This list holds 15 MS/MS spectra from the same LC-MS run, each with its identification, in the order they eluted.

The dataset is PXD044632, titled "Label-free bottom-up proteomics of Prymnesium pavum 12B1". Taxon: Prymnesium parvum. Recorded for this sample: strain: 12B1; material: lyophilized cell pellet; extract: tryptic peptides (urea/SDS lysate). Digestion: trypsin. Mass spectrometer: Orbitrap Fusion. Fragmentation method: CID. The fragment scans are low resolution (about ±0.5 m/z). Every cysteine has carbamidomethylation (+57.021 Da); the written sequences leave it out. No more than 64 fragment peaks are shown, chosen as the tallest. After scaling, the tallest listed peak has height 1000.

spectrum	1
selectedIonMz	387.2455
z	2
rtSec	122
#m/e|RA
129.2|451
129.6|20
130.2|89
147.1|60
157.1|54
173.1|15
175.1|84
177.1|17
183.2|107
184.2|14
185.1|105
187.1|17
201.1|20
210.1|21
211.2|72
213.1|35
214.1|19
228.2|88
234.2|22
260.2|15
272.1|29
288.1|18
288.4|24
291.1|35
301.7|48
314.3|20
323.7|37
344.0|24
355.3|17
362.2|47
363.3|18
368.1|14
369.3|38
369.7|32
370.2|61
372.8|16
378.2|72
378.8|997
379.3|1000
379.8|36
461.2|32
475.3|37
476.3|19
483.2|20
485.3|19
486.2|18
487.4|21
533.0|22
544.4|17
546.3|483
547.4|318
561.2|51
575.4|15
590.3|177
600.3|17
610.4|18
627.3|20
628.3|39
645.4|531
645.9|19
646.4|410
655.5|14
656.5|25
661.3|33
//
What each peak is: y1-H2O = 129.2, y1 = 147.1, b2-H2O = 210.1, b2-NH3 = 211.2, b2 = 228.2, y2 = 234.2, y3 = 291.1, y4 = 362.2, y5 = 475.3, y6 = 546.3, y7 = 645.4
Possible identities:
1. KVALAGSK (confidence 99%)
Formula: C34H64N10O10
Theoretical neutral mass: 772.4807 Da
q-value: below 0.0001

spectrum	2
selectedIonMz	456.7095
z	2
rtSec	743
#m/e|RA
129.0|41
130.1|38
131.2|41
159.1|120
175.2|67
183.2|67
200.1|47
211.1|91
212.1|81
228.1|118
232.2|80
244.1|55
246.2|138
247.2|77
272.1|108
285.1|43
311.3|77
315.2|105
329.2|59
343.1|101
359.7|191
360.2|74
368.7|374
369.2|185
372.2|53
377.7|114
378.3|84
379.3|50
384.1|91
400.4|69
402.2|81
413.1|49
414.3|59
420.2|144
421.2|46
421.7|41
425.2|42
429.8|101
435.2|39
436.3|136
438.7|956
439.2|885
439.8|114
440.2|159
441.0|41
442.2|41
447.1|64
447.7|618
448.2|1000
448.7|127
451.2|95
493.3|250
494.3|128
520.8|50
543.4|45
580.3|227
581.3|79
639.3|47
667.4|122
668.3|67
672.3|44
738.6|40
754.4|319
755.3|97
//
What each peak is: a2 = 131.2, b2 = 159.1, y1 = 175.2, b3-H2O = 228.1, y2 = 232.2, b3 = 246.2, b4-H2O = 315.2, y8-H2O^2+ = 368.7, y8^2+ = 377.7, y3 = 379.3, b5-H2O = 402.2, b5 = 420.2, y4 = 436.3, parent-H2O^2+ = 448.2, y5 = 493.3, y6 = 580.3, y6 13C = 581.3, y7 = 667.4, y7 13C = 668.3, y8 = 754.4, y8 13C = 755.3
Possible identities:
1. ASSSSGGFGR (confidence 99%)
Formula: C36H57N13O15
Theoretical neutral mass: 911.4097 Da
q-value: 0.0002

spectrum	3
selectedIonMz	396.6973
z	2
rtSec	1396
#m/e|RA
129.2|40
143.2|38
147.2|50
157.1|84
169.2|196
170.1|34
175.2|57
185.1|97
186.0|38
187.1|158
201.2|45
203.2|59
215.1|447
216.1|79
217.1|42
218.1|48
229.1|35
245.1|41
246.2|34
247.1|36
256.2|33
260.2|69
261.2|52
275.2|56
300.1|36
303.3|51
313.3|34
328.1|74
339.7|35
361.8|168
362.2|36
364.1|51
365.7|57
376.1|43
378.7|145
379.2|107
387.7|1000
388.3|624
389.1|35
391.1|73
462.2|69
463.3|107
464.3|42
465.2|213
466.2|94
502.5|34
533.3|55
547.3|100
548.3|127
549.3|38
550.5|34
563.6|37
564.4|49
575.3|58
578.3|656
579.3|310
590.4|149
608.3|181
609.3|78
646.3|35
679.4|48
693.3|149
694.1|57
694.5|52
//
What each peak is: y1 = 147.2, a2 or y2-NH3 = 187.1, b2 = 215.1, b3 = 328.1, y3 = 364.1, parent-H2O^2+ = 387.7, y4 = 465.2, y5 = 578.3, y5 13C = 579.3, b6 = 646.3, y6 = 693.3
Possible identities:
1. VDLTCGK (confidence 98%)
Formula: C32H57N9O12S
Theoretical neutral mass: 791.3847 Da
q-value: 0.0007

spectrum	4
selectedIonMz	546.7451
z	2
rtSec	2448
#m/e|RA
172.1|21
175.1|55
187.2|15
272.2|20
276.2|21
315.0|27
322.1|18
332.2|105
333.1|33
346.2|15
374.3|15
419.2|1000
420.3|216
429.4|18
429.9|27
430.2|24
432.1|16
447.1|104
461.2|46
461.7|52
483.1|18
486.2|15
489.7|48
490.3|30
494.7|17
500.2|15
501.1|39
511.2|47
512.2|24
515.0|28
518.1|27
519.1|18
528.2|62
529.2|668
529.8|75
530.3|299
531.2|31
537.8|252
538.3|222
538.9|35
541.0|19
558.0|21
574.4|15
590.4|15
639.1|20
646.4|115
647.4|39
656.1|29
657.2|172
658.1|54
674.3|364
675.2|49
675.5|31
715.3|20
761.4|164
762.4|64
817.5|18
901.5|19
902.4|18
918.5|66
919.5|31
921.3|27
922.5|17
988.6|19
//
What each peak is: b2 = 172.1, y1 = 175.1, b3-NH3 = 315.0, b3 = 332.2, y3 = 419.2, y3 13C = 420.3, b4-NH3 = 430.2, b4 = 447.1, y7^2+ = 461.2, y8^2+ = 489.7, b5-H2O = 528.2, b5-NH3 = 529.2, parent-H2O^2+ = 537.8, y5 = 646.4, y5 13C = 647.4, b6-NH3 = 657.2, b6-NH3 13C = 658.1, b6 = 674.3, b6 13C = 675.2, y6 = 761.4, y6 13C = 762.4, b8 = 918.5, b8 13C = 919.5
Possible identities:
1. NGCDVQPFR (confidence 99%)
Formula: C45H69N15O15S
Theoretical neutral mass: 1091.4818 Da
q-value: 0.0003

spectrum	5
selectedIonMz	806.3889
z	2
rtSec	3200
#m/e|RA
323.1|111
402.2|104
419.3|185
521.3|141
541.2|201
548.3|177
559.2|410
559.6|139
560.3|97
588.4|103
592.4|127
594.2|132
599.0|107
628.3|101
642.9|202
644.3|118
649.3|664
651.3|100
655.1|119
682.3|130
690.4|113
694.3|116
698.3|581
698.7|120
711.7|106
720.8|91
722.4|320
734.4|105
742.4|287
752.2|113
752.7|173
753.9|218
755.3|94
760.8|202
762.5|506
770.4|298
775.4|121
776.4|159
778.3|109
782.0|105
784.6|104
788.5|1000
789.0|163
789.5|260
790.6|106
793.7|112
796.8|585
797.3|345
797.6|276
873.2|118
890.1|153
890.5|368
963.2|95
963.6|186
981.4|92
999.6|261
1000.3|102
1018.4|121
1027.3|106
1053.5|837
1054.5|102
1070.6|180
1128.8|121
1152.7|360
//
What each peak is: y4 = 521.3, b5 = 559.2, y5 = 592.4, y6 = 649.3, a6 = 694.3, y12^2+ = 698.3, b6 = 722.4, y7 = 762.5, parent-H2O^2+ = 797.3, y8 = 890.5, b8 = 963.6, y9 = 1053.5, y9 13C = 1054.5, y10 = 1152.7
Possible identities:
1. TDDKVYQLGASCVR (confidence 99%)
Formula: C67H110N20O24S
Theoretical neutral mass: 1610.7723 Da
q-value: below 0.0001

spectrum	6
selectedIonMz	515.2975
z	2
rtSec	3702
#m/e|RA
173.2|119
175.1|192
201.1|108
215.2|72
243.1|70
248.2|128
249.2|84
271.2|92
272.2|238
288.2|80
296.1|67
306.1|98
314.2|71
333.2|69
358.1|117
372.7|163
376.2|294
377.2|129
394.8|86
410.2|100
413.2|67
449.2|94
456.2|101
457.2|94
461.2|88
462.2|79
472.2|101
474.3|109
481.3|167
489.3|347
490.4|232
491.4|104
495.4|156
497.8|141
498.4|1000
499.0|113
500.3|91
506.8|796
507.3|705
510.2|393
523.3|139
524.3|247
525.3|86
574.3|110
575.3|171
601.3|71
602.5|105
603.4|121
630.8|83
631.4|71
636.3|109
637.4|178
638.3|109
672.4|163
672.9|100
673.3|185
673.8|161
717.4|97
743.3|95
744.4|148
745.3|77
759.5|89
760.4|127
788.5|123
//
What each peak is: a2 = 215.2, b2 = 243.1, y2 = 248.2, b3-H2O = 296.1, b3 = 314.2, y3 = 376.2, b4-H2O = 410.2, y4 = 489.3, b5-H2O = 523.3, b5-NH3 = 524.3, b5-NH3 13C = 525.3, y5 = 602.5, b6-H2O = 636.3, b6-NH3 = 637.4
Possible identities:
1. ELANLIQTK (confidence 99%)
Formula: C45H80N12O15
Theoretical neutral mass: 1028.5866 Da
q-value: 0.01

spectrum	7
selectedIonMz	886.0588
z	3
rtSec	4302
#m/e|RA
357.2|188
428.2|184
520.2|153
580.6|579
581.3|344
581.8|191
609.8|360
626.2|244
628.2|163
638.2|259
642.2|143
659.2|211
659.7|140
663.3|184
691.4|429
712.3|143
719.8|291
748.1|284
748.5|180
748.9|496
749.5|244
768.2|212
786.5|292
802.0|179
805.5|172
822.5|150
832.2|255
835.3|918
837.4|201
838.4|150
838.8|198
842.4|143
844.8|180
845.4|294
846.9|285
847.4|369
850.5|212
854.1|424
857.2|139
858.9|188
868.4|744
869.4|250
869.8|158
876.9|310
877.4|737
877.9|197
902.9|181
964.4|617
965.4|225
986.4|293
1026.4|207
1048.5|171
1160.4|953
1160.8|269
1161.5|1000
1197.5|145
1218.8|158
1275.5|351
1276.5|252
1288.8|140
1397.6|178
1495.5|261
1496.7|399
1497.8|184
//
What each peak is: b5 = 520.2, b11^2+ = 581.3, b12^2+ = 609.8, y11^2+ = 638.2, y5 = 663.3, b13^2+ = 691.4, y12^2+ = 719.8, y13^2+ = 748.5, b14^2+ = 748.9, y7 = 835.3, b16^2+ = 846.9, b8 = 877.4, b17-NH3^2+ or b17-H2O^2+ = 902.9, y8 = 964.4, y8 13C = 965.4, b10 = 1048.5, y10 = 1160.4, b11 = 1161.5, y11 = 1275.5, y11 13C = 1276.5, y13 = 1495.5, b14 = 1496.7, b14 13C = 1497.8
Possible identities:
1. AHVVINQDGNLGYDPVEGDDDEER (confidence 90%)
Formula: C110H166N32O45
Theoretical neutral mass: 2655.1685 Da
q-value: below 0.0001

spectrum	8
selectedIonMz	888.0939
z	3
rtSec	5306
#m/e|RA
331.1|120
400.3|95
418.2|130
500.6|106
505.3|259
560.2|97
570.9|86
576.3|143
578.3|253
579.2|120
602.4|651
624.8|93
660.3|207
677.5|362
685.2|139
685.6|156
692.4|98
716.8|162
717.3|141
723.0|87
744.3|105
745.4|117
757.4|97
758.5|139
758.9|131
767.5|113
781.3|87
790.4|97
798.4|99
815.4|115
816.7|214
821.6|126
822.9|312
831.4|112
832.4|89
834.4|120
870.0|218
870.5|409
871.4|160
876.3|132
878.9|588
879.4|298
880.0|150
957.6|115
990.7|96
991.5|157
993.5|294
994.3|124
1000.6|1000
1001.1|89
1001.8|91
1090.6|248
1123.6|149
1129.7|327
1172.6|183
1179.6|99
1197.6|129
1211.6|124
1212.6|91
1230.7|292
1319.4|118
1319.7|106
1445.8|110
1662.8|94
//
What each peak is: y3 = 418.2, y4 = 505.3, y5 = 576.3, b13^2+ = 624.8, b14^2+ or y6-NH3 = 660.3, y6 = 677.5, b15^2+ = 716.8, b16-H2O^2+ = 758.5, b16^2+ = 767.5, y7 = 790.4, y16-H2O^2+ = 798.4, b17-H2O^2+ = 822.9, b20^2+ = 993.5, y9 = 1000.6, y10 = 1129.7, y11 = 1230.7, b14 = 1319.7, b17 = 1662.8
Possible identities:
1. TAETTTNTNDGAAALTEPLLTASNER (confidence 90%)
Formula: C108H180N32O46
Theoretical neutral mass: 2661.2729 Da
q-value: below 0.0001

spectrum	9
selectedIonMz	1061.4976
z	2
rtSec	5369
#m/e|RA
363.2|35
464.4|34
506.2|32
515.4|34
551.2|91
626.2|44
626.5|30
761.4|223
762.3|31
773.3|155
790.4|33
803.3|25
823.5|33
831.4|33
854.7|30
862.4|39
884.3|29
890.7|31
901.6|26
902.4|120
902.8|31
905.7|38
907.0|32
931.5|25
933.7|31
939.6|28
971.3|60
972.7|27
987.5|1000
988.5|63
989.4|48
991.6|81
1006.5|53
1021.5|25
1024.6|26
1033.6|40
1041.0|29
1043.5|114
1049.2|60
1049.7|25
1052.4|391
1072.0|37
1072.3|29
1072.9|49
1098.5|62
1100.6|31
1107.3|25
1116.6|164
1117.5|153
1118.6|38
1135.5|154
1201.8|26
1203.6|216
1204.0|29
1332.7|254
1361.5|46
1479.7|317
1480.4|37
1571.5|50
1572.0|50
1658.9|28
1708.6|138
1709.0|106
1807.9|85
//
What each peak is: y3 = 363.2, y4 = 464.4, b4 = 515.4, y5 = 551.2, b5-NH3 = 626.2, y7 = 761.4, b6-NH3 = 773.3, b6 = 790.4, b7-H2O = 901.6, b7-NH3 = 902.4, y9 = 987.5, b8 = 1006.5, parent-H2O^2+ = 1052.4, y10-H2O = 1098.5, y10 = 1116.6, b9 = 1135.5, y11 = 1203.6, y12 = 1332.7, b11 = 1361.5, y13 = 1479.7, b13 = 1572.0, b14 = 1658.9, y15 = 1708.6, y16 = 1807.9
Possible identities:
1. QWVTQFESEPEPLSTSEK (confidence 99%)
Formula: C94H140N22O34
Theoretical neutral mass: 2120.9902 Da
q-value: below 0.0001

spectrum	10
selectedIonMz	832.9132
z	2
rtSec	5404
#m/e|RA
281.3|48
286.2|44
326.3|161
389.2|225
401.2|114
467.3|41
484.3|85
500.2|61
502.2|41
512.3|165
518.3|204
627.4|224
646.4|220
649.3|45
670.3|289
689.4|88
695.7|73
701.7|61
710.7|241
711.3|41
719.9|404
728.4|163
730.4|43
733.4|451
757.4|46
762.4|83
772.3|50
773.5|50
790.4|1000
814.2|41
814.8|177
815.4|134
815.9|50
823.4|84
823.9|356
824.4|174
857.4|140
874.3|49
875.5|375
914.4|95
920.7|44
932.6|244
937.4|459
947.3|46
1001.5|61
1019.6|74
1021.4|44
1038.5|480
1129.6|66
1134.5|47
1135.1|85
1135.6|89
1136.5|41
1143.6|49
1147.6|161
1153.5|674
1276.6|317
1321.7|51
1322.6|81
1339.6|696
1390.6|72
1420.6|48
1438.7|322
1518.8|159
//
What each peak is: b3 = 326.3, y3 = 389.2, a4 = 484.3, y4-H2O = 500.2, b4 = 512.3, y4 = 518.3, b5 = 627.4, y5 = 646.4, y11^2+ = 670.3, y12^2+ = 719.9, b6 = 728.4, y6 = 733.4, y7-H2O = 772.3, y7 = 790.4, parent-H2O^2+ = 823.9, b7-H2O = 857.4, b7 = 875.5, b8-H2O = 914.4, b8 = 932.6, y8 = 937.4, b9-H2O = 1001.5, b9 = 1019.6, y9-NH3 = 1021.4, y9 = 1038.5, b10-H2O = 1129.6, y10-H2O = 1135.6, b10 = 1147.6, y10 = 1153.5, b11 = 1276.6, y11-H2O = 1321.7, y11-NH3 = 1322.6, y11 = 1339.6, b12 = 1390.6, y12-H2O = 1420.6, y12 = 1438.7, b13 = 1518.8
Possible identities:
1. IIVWDTFGSQENQK (confidence 99%)
Formula: C75H113N19O24
Theoretical neutral mass: 1663.8206 Da
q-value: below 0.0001

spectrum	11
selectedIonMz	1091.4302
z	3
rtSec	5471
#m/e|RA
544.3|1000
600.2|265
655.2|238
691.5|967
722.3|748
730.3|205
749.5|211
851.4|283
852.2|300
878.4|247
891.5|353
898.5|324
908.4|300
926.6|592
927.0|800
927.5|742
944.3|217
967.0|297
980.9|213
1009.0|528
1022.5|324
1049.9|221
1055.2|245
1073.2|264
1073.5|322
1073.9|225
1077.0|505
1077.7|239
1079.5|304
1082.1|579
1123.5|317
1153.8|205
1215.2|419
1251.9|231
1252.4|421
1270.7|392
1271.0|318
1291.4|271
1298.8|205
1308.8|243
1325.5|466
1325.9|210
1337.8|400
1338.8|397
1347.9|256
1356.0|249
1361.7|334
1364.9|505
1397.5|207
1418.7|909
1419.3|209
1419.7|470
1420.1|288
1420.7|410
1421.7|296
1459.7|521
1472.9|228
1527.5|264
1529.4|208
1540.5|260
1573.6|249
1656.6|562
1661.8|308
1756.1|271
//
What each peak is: y5 = 544.3, b5 = 655.2, y6 = 691.5, y7 = 851.4, y8 = 908.4, y9 = 1022.5, y10 = 1123.5, y22^2+ = 1252.4, b22^2+ = 1291.4, y12 = 1325.5, b23-H2O^2+ = 1356.0, b23^2+ = 1364.9, b27-H2O^2+ = 1540.5, b13 = 1656.6
Possible identities:
1. DYDNFNPFERNDEGSM[+15.9949]SDTNGCFPGQSR (confidence 90%)
Formula: C134H190N40O53S2
Theoretical neutral mass: 3271.2843 Da
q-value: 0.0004

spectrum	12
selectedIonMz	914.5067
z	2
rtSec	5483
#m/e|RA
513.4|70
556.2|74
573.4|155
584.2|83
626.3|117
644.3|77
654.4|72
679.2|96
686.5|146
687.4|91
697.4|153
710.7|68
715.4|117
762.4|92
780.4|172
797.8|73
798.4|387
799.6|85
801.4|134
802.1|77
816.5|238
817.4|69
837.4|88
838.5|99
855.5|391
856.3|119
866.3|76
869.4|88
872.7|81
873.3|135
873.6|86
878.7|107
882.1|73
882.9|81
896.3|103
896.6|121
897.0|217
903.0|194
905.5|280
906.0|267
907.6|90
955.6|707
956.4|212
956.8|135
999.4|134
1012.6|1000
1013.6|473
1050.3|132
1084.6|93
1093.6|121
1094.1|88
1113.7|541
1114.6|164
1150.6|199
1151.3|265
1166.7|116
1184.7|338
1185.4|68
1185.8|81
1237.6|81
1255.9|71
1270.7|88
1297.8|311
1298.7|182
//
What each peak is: b6-H2O = 513.4, y5-NH3 = 556.2, y5 = 573.4, b7-H2O = 626.3, b7 = 644.3, y6 = 686.5, b8-H2O = 697.4, b8 = 715.4, b9-H2O = 798.4, b9-H2O 13C = 799.6, b9 = 816.5, b9 13C = 817.4, b10-H2O = 855.5, b10-H2O 13C = 856.3, b10 = 873.6, parent-H2O^2+ = 905.5, y9 = 955.6, y9 13C = 956.4, y10 = 1012.6, y10 13C = 1013.6, y11 = 1113.7, y11 13C = 1114.6, y12-H2O = 1166.7, y12 = 1184.7, b14-H2O = 1237.6, b14 = 1255.9, y13 = 1297.8, y13 13C = 1298.7
Possible identities:
1. GSSLSVLATGPTAINQAIK (confidence 90%)
Formula: C79H138N22O27
Theoretical neutral mass: 1827.0102 Da
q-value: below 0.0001

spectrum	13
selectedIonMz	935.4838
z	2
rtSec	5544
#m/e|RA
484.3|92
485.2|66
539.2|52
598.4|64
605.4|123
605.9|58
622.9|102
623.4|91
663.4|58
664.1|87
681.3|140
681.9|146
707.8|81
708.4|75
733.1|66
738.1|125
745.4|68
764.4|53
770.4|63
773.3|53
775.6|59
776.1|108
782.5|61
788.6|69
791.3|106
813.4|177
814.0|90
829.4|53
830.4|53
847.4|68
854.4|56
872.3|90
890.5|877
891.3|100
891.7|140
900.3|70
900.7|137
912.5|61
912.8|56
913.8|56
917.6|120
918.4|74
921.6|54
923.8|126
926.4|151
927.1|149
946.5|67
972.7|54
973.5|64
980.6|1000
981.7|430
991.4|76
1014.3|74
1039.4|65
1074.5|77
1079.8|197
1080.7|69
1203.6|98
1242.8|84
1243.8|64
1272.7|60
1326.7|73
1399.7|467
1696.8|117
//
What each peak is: y4 = 484.3, b6-H2O = 539.2, y5 = 598.4, y7-H2O = 764.4, b8-H2O = 773.3, y7 = 782.5, b8 = 791.3, y16^2+ = 813.4, b9 = 890.5, b9 13C = 891.3, parent-H2O^2+ = 926.4, y9 = 980.6, y9 13C = 981.7, y10 = 1079.8, y10 13C = 1080.7, y11 = 1242.8, y11 13C = 1243.8, b13 = 1272.7
Possible identities:
1. EDPTGGAYVPTALNPIVR (confidence 90%)
Formula: C83H132N22O27
Theoretical neutral mass: 1868.9632 Da
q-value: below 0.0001

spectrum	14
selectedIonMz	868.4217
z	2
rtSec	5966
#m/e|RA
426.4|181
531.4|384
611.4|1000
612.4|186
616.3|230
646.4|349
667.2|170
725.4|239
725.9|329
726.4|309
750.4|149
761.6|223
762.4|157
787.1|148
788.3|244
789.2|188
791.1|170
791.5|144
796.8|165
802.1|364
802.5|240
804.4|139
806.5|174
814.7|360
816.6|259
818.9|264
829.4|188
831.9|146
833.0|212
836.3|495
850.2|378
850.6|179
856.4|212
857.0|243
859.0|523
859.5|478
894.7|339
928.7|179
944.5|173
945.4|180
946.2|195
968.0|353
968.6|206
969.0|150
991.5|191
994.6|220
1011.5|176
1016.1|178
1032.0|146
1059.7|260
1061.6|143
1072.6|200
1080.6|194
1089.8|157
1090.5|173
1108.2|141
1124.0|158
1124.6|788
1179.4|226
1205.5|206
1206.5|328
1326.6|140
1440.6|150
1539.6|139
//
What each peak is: y4 = 531.4, y5 = 646.4, b7 = 791.5, y7 = 816.6, y14^2+ = 818.9, parent-H2O^2+ = 859.0, y8 = 945.4, b9 = 991.5, y9 = 1059.7, b10-H2O = 1072.6, b10 = 1090.5, b11 = 1205.5, y10 = 1206.5, y12 = 1440.6, y13 = 1539.6
Possible identities:
1. VPVSM[+15.9949]FNEAVDWAVR (confidence 99%)
Formula: C78H118N20O23S
Theoretical neutral mass: 1734.8399 Da
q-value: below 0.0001

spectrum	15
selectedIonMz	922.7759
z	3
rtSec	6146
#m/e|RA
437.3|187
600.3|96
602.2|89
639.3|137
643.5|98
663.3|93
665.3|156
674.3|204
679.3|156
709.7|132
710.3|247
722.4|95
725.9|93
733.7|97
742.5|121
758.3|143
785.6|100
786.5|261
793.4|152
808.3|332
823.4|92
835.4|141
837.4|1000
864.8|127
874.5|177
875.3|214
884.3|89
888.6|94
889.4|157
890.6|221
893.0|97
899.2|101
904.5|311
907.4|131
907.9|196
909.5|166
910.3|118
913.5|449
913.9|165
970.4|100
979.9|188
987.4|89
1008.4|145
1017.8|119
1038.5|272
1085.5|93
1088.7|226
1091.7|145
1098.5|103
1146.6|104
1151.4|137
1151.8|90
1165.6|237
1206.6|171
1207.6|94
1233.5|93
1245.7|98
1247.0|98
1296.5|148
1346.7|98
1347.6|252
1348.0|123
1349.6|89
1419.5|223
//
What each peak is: y3 = 437.3, b7 = 665.3, y5 = 679.3, b13^2+ or y12^2+ = 710.3, y6 or b15^2+ = 808.3, b16^2+ = 864.8, y15-H2O^2+ = 904.5, y7 = 909.5, y15^2+ = 913.5, b18^2+ = 979.9, y8 = 1038.5, y9 = 1151.4, b21^2+ = 1165.6, b11 = 1233.5, b22^2+ = 1247.0, b23^2+ = 1296.5, y11 = 1347.6, b13 = 1419.5
Possible identities:
1. TVAAQHGFEEYDAPVLETEELYVR (confidence 99%)
Formula: C124H184N30O42
Theoretical neutral mass: 2765.3184 Da
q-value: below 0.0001